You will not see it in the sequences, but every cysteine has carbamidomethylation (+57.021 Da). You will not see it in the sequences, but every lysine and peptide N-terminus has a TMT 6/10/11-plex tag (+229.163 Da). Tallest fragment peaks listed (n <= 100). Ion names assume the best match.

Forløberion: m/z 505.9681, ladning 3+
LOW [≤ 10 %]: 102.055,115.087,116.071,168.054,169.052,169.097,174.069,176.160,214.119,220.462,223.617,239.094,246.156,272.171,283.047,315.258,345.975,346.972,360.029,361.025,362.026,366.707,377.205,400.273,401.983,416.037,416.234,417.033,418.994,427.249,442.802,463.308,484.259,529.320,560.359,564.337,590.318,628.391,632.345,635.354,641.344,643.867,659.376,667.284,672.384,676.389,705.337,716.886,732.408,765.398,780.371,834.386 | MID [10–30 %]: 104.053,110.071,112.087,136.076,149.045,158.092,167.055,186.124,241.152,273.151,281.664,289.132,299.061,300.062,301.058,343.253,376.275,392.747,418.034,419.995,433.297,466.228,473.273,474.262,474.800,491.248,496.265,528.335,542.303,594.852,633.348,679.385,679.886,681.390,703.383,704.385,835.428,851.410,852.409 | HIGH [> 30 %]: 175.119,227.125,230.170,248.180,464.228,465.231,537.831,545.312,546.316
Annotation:
* 376.275 = y1
* 433.297 = y2
* 635.354 = y4
* 732.408 = y5
* 366.707 = y5^2+
* 416.234 = b2
* 529.320 = b3
* 628.391 = b4
* 392.747 = b5^2+
* 542.303 = b8^2+
* 112.087 = immonium R-NH3
* 230.170 = intact tag
Candidate peptides: {"GQ[Deamidated]IVRPSDGK": "moderate"}
Precursor neutral mass: 1514.882 Da

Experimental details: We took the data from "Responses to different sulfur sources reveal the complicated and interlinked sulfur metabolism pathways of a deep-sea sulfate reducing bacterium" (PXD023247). The sample comes from Oceanidesulfovibrio marinus. Conditions of this sample: run type: fraction series; strain: CS1; material: cells. Enzyme used for proteolysis: trypsin. Mass spectrometer Q Exactive Plus, fragmentation HCD.